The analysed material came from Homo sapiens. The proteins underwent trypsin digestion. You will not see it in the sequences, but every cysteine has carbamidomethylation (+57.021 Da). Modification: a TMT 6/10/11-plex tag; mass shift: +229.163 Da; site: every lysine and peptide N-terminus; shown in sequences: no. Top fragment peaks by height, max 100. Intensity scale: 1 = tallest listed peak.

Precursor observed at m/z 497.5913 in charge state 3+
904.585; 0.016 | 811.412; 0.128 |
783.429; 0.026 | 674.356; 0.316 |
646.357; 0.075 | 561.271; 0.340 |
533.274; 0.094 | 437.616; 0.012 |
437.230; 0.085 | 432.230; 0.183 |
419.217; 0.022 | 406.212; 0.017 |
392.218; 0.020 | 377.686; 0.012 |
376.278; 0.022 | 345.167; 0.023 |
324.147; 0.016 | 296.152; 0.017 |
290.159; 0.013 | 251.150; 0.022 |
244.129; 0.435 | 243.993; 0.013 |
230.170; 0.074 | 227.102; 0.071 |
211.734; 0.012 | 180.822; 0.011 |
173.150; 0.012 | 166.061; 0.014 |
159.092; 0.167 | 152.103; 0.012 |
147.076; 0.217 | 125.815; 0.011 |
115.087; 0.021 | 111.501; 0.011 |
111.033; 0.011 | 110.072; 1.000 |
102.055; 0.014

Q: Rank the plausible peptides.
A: SDEIHWLHPQ, 0.99

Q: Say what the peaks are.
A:
147.08: y1
244.13: y2
432.23: b2
561.27: b3
674.36: b4
811.41: b5
406.21: b5++
227.10: y2-NH3
533.27: a3
646.36: a4
251.15: int IH
296.15: int HW-CO
324.15: int HW
437.23: int IHW
102.06: Imm-E
110.07: Imm-H
159.09: Imm-W
230.17: intact tag